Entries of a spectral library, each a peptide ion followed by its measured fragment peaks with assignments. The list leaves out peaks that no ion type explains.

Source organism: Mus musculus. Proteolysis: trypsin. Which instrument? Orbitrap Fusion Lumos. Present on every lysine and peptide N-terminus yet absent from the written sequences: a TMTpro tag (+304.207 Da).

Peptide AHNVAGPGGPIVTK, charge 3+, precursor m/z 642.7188
110.0708 = 10 imm. H
155.0809 = 8 int. GP
183.1484 = 21 int. PI-CO
211.1432 = 11 int. PI
212.1020 = 8 int. GPG
268.1648 = 5 int. GPI
269.1233 = 6 int. GPGG
305.2133 = 8 cleaved tag
310.2118 = 4 int. PIV
348.2546 = 3 a(1)
376.2506 = 16 b(1)
422.2382 = 8 int. PGGPI
451.3183 = 38 y(1)
485.3141 = 4 a(2)
513.3087 = 41 b(2)
521.3068 = 4 int. PGGPIV
552.3657 = 88 y(2)
599.3564 = 8 a(3)
627.3513 = 100 b(3)
651.4338 = 64 y(3)
698.4249 = 36 a(4)
708.4093 = 3 b(4)-H2O
726.4195 = 77 b(4)
764.5179 = 9 y(4)
769.4610 = 9 a(5)
779.4453 = 3 b(5)-H2O
797.4565 = 56 b(5)
854.4777 = 55 b(6)
861.5698 = 30 y(5)
918.5899 = 9 y(6)
975.6109 = 6 y(7)
980.5560 = 3 a(8)
1008.5519 = 17 b(8)
1037.5779 = 12 a(9)
1065.5735 = 35 b(9)
1072.6658 = 14 y(8)
1129.6873 = 9 y(9)
Confidence in the match: 0.99